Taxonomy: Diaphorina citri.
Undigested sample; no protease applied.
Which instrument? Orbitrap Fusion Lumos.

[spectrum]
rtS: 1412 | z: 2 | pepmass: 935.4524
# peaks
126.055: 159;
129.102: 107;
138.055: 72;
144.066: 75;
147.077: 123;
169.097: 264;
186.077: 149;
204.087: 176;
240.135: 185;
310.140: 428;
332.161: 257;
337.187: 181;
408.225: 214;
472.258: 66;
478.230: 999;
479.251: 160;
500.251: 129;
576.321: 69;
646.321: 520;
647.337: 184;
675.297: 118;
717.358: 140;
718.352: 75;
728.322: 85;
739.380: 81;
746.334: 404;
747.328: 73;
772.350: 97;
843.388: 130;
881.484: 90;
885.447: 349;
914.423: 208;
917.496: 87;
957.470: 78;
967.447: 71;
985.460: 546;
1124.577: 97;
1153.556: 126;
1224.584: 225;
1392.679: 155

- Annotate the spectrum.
  147.077 y1, 310.140 y2, 478.230 y4, 646.321 y6, 717.358 y7, 885.447 y9, 1124.577 y12, 675.297 b7, 746.334 b8, 843.388 b9, 914.423 b10, 985.460 b11, 1153.556 b13, 1224.584 b14, 1392.679 b16, 728.322 b8-H2O, 967.447 b11-H2O, 957.470 a11, 169.097 int(AP), 240.135 int(AAP), 332.161 int(PAY), 337.187 int(PAAP), 408.225 int(PAAPA), 500.251 int(PAPAY)

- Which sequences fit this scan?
  GSDSKEAAPAAPAAPAPAYQ
Match confidence: 0.99
Other candidates: -

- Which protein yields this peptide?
  Coiled-coil-helix-coiled-coil-helix domain-containing protein 10, mitochondrial isoform X2 (LOC103518194, A0A3Q0JBJ3), residues 84 to 103.

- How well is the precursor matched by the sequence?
  m/z (calc) = 935.4525; error = -0.1 ppm.

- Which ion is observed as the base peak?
  That peak, m/z 478.230, is y4: the last 4 residues (PAYQ), charge 1+.

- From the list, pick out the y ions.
  y1, y2, y4, y6, y7, y9 and y12.